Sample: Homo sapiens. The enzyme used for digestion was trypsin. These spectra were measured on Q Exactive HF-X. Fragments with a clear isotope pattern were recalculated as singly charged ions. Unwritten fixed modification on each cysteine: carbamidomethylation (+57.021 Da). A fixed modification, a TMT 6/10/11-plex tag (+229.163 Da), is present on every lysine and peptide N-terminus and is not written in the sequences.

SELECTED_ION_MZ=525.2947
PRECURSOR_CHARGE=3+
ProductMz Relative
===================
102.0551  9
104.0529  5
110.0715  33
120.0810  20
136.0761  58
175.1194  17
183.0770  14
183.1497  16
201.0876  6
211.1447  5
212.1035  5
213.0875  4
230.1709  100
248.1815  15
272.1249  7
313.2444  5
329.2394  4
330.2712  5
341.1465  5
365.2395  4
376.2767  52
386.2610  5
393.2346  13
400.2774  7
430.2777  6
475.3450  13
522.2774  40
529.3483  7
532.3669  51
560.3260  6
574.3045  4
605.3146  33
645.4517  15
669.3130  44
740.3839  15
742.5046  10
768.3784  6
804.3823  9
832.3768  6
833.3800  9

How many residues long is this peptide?
Peptide length = 9 residues.

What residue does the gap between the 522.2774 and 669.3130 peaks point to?
gap=147.0356; residue=methionine (M) with oxidation; residue mass=147.0354

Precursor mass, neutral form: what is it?
With 1.00728 as the proton mass, (m/z − 1.00728) × 3 = 1572.862 Da.

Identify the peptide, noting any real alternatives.
YEM[Oxidation]YPLGVK, very high

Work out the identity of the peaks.
y1+ +K 376.28 | y2+ +V 475.35 | y3+ +G 532.37 | y4+ +L 645.45 | y5+ +P 742.50 | b1+ +Y 393.23 | b2+ +E 522.28 | b3+ +M[Oxidation] 669.31 | b4+ +Y 832.38 | b3-CH4SO+ 605.31 | b4-CH4SO+ 768.38 | a1+ 365.24 | a4+ 804.38 | int. PL-CO 183.15 | int. PL 211.14 | immonium E 102.06 | immonium M 104.05 | immonium Y 136.08 | intact tag 230.17

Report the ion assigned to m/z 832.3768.
m/z 832.3768 corresponds to b4+, i.e. the first 4 residues (YEMY), charge 1+.

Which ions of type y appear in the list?
y1, y2, y3, y4 and y5.

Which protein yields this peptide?
D-beta-hydroxybutyrate dehydrogenase, mitochondrial (BDH1, Q02338), residues 224 to 232.

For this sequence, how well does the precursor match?
From the calculated m/z, 525.2949, an error of -0.3 ppm follows.